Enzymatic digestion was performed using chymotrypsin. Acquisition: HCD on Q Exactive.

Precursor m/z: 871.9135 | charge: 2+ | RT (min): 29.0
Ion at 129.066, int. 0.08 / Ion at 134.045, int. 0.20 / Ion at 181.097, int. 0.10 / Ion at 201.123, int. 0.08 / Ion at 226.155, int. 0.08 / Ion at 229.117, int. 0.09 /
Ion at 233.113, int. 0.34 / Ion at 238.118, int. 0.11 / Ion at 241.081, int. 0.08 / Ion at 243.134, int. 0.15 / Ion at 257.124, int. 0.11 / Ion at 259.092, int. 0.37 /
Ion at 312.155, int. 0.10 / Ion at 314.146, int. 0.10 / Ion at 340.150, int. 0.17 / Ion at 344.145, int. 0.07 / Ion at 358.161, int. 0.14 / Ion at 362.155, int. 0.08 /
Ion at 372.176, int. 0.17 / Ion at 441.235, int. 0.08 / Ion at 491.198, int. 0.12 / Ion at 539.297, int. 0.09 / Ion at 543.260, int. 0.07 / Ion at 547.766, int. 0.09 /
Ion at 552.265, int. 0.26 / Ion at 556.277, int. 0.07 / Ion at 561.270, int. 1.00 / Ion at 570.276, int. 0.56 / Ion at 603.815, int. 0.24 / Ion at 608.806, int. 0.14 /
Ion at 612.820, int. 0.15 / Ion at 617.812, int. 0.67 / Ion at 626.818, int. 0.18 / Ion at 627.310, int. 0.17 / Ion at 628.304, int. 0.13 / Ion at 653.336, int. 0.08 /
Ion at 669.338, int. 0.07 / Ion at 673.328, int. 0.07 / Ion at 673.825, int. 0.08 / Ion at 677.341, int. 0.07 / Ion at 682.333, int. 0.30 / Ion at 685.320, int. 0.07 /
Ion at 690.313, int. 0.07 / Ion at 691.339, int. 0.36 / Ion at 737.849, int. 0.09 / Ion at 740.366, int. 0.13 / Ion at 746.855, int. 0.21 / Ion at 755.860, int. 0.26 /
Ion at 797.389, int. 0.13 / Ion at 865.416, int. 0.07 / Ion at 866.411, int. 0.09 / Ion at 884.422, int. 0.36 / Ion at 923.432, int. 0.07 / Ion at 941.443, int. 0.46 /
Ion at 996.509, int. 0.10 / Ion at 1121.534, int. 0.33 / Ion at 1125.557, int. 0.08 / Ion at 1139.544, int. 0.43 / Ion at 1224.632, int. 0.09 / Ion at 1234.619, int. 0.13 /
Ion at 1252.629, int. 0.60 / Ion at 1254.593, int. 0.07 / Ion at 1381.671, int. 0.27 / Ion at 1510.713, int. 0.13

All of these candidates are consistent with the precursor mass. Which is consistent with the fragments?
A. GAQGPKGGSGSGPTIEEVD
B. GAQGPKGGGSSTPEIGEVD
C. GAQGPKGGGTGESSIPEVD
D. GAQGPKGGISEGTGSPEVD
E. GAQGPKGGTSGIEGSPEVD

A; GAQGPKGGSGSGPTIEEVD.

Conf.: very strong
Marked peaks:
134.045: y1
233.113: y2
362.155: y3
491.198: y4
129.066: b2
257.124: b3
314.146: b4
539.297: b6
653.336: b8
740.366: b9
797.389: b10
884.422: b11
941.443: b12
1139.544: b14
570.276: b14^2
1252.629: b15
626.818: b15^2
1381.671: b16
691.339: b16^2
1510.713: b17
755.860: b17^2
344.145: y3-H2O
866.411: b11-H2O
923.432: b12-H2O
1121.534: b14-H2O
561.270: b14-H2O^2
1234.619: b15-H2O
617.812: b15-H2O^2
682.333: b16-H2O^2
746.855: b17-H2O^2
1224.632: a15
201.123: internal-EV-CO
226.155: internal-PK
229.117: internal-EV
241.081: internal-EE-H2O
243.134: internal-IE
259.092: internal-EE
340.150: internal-EEV-H2O
358.161: internal-EEV
372.176: internal-IEE
441.235: internal-PTIE